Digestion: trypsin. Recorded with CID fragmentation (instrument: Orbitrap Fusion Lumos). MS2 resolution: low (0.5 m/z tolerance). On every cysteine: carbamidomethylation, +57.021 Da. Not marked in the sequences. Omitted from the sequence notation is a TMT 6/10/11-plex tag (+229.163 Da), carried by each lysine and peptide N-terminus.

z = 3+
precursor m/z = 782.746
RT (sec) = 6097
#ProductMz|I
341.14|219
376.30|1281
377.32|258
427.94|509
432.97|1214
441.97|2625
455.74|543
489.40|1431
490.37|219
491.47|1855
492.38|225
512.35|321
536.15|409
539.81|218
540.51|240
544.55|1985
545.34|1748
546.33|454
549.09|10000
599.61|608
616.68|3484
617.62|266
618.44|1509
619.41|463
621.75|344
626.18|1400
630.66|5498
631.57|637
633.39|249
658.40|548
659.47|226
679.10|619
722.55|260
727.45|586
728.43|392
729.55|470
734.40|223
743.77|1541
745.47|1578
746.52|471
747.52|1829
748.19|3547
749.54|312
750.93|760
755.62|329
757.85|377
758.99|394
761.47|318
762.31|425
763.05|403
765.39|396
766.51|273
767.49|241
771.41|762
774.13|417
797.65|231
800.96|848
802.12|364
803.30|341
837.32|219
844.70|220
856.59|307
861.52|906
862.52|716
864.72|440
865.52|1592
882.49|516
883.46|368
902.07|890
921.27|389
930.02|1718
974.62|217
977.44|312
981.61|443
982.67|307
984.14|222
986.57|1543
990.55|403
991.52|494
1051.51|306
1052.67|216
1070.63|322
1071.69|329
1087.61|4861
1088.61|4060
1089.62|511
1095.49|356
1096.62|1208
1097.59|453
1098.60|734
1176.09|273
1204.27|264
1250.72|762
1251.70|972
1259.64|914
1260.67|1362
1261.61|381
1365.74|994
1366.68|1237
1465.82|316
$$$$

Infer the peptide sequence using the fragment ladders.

Precursor neutral mass is 2345.216 Da (m/z 782.746, charge state 3+).

Series: y; read from: C-terminus; start: water plus a proton (19.018):
y1 376.30: +357.28 = K(+229.16)
y2 489.40: +113.10 = L/I
y3 618.44: +129.04 = E
y4 747.52: +129.08 = E
y5 861.52: +114.00 = N
y6 990.55: +129.03 = E
y7 1087.61: +97.06 = P
y8 1250.72: +163.11 = Y
y9 1365.74: +115.02 = D
Interval from the last y ion to the full peptide (MH+): 980.48 = an unassigned stretch

b series, N-terminal end first, starting from the mass of a proton (1.007):
b? 658.40: +657.39 = possibly A + K(+229.16), after taking off the terminal +229.16 (order not shown)
b? 745.47: +87.07 = S
b? 882.49: +137.02 = H
b? 981.61: +99.12 = V
b? 1096.62: +115.01 = D
b? 1259.64: +163.02 = Y

From these steps alone: <657.39>SHVDYPENEELK. Read L as L or I.

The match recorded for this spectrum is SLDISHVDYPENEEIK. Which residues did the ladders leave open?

- [+229.1629]-SLDI: calculated 657.390, observed 657.39
Calculated mass 2345.216 Da; observed 2345.216 Da.

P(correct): 99%
Peaks accounted for: y1 at 376.30; y1 iso1 at 377.32; b6^2 at 441.97; y2 at 489.40; y2 iso1 at 490.37; b7^2 at 491.47; y7^2 at 544.55; b8^2 at 549.09; y3 at 618.44; y3 iso1 at 619.41; y8^2 at 626.18; b9^2 at 630.66; b4 at 658.40; b4 iso1 at 659.47; b5-18 at 727.45; b11^2 at 743.77; b5 at 745.47; b5 iso1 at 746.52; y4 at 747.52; y5 at 861.52; b6 at 882.49; b6 iso1 at 883.46; b7 at 981.61; b7 iso1 at 982.67; y6 at 990.55; y7-17 at 1070.63; y7 at 1087.61; y7 iso1 at 1088.61; b8 at 1096.62; b8 iso1 at 1097.59; y8 at 1250.72; b9 at 1259.64; y9 at 1365.74